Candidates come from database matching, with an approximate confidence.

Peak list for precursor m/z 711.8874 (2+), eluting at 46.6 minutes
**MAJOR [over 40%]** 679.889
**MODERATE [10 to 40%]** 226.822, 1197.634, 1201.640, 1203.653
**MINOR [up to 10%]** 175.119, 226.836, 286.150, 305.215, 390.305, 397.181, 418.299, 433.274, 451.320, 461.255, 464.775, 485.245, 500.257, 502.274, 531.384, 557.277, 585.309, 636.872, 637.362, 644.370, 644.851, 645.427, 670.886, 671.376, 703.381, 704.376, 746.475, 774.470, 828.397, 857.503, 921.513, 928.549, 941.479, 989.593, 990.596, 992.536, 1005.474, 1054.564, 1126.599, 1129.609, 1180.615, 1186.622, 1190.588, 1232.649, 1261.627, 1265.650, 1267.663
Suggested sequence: [TMTpro]-LLNEM[Oxidation]AQQR (90%)
Modifications: a TMTpro tag on the N-terminus and oxidation on M5 | Calculated mass: 1421.7621 Da | Precursor neutral mass: 1421.760 Da | Order not shown by the fragments: none
Peaks accounted for:
parent-64^2	679.89
b1	418.30
y8-64	941.48
y5-64	585.31
b4	774.47
y4	502.27
b2	531.38
a1	390.31
y7-64	828.40
a4	746.48
b3	645.43
y1	175.12
b5-64	857.50
tag ion	305.22
b6-64	928.55
y2-17	286.15
b5	921.51
y4-17	485.25
b6	992.54
y8	1005.47
parent-17^2	703.38

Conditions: Proteolysis was carried out with trypsin. Note that the instrument was Orbitrap Fusion Lumos.